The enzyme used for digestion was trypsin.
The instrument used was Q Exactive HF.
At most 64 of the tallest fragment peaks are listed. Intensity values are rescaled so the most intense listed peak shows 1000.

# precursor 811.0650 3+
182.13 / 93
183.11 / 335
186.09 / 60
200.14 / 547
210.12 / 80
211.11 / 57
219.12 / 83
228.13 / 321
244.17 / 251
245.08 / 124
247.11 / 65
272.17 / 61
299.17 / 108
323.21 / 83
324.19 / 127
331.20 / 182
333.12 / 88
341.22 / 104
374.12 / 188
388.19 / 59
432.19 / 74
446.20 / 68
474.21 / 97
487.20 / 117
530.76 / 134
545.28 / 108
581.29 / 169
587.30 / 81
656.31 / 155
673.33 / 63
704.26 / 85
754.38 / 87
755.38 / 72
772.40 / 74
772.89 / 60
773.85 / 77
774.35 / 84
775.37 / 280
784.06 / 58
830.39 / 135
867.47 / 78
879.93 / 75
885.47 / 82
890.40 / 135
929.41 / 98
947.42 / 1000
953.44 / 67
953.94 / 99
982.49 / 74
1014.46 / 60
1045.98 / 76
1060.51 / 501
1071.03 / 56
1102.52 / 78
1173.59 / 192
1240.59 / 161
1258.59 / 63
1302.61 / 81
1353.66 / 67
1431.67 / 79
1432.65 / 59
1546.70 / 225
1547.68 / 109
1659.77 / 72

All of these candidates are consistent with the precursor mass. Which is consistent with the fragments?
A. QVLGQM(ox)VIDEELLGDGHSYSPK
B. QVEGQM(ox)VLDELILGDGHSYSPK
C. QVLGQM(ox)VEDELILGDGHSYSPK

Option A: QVLGQM(ox)VIDEELLGDGHSYSPK. Matching the b and y ions to the spectrum gives 27 for A, 15 for B and 23 for C.

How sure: 99%
Fragment matches: 244.17 [y2 +PK], 331.20 [y3 +S], 581.29 [y5 +SY], 775.37 [y7 +GH], 388.19 [y7 2+], 890.40 [y8 +D], 947.42 [y9 +G], 474.21 [y9 2+], 1060.51 [y10 +L], 530.76 [y10 2+], 1173.59 [y11 +L], 587.30 [y11 2+], 1302.61 [y12 +E], 1431.67 [y13 +E], 1546.70 [y14 +D], 773.85 [y14 2+], 1659.77 [y15 +I], 830.39 [y15 2+], 879.93 [y16 2+ +V], 953.44 [y17 2+ +M(ox)], 1045.98 [y19 2+ +GQ], 1102.52 [y20 2+ +L], 228.13 [b2 +QV], 341.22 [b3 +L], 673.33 [b6 +GQM(ox)], 772.40 [b7 +V], 1258.59 [b11], 929.41 [y9-H2O], 210.12 [b2-H2O], 211.11 [b2-NH3], 323.21 [b3-H2O], 324.19 [b3-NH3], 656.31 [b6-NH3], 754.38 [b7-H2O], 755.38 [b7-NH3], 867.47 [b8-H2O], 982.49 [b9-H2O], 1240.59 [b11-H2O], 1353.66 [b12-H2O], 200.14 [a2], 186.09 [internal-GQ], 219.12 [internal-M(ox)V-CO], 245.08 [internal-DE], 247.11 [internal-M(ox)V], 299.17 [internal-LGQ], 333.12 [internal-GQM(ox)], 374.12 [internal-DEE], 432.19 [internal-GQM(ox)V], 446.20 [internal-LGQM(ox)], 487.20 [internal-IDEE], 774.35 [y14 2+ M+1], 953.94 [y17 2+ M+1]